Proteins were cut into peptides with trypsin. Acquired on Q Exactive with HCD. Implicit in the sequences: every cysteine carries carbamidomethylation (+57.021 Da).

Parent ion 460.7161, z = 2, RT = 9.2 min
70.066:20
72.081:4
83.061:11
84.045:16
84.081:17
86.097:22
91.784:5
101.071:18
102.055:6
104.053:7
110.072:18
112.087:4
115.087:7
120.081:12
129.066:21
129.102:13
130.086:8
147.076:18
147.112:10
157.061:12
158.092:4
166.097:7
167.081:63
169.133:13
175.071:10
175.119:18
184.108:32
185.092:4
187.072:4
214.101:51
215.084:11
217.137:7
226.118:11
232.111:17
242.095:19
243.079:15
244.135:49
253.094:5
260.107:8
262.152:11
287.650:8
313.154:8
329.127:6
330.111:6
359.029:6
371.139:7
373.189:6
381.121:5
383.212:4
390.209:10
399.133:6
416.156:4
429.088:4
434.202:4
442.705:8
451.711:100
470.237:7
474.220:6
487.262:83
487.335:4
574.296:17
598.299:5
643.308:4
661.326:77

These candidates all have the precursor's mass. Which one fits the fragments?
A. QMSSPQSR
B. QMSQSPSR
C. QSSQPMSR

A, sequence QMSSPQSR.

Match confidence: 99%
Fragment assignments: imm(P) (70.066); imm(Q-NH3) (84.045); a1 (101.071); imm(M) (104.053); imm(R-NH3) (112.087); int SS-CO (147.076); int SS-H2O (157.061); y1-NH3 (158.092); int SP-H2O (167.081); int SS (175.071); y1 (175.119); int SP (185.092); int PQ (226.118); a2 (232.111); b2-H2O (242.095); b2-NH3 (243.079); y4 2+ (244.135); b2 (260.107); y2 (262.152); y5 2+ (287.650); b3-H2O (329.127); b3-NH3 (330.111); y3 (390.209); b4-H2O (416.156); prec-H2O 2+ (451.711); y4-NH3 (470.237); y4 (487.262); y5 (574.296); y6 (661.326)